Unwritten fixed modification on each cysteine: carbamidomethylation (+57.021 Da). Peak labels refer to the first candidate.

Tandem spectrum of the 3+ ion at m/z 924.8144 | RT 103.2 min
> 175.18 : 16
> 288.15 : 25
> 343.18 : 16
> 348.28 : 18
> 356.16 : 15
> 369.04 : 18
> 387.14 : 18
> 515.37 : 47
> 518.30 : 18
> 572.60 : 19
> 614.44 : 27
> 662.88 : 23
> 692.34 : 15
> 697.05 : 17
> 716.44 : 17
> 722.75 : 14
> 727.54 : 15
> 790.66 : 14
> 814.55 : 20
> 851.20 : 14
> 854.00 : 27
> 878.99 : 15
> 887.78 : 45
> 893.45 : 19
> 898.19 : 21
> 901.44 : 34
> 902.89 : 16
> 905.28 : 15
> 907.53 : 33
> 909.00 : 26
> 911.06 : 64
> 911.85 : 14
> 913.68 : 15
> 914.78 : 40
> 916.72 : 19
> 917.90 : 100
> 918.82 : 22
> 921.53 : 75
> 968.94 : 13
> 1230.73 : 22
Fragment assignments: 175.18 y1+, 288.15 y2+, 515.37 y4+, 614.44 y5+, 727.54 y6+, 814.55 y7+, 887.78 y16++, 722.75 b15++, 878.99 y16-H2O++
Putative IDs:
- AMEAGVGVGILPDYAVDGNESLVQVLR 90%
Precursor error: +1.8 ppm
Explained intensity: 22%
Protein match: LysR family transcriptional regulator (BK022_18770, A0A1S1NXM7)
Position in protein: 231-257
Species: Methylorubrum extorquens
Precursor neutral mass: 2771.421 Da
Order taken from the database: A1-L11, P12-A15, V16-E20, Q24-V25

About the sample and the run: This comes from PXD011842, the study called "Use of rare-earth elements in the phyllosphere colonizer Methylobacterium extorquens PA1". Organism(s): Methylorubrum extorquens PA1. Sample details: strain: PA1; material: bacterial cells; setting: in planta (Arabidopsis thaliana phyllosphere). Enzyme used for proteolysis: trypsin. Setup: Orbitrap Fusion, HCD. The fragment scans are low resolution (about ±0.5 m/z).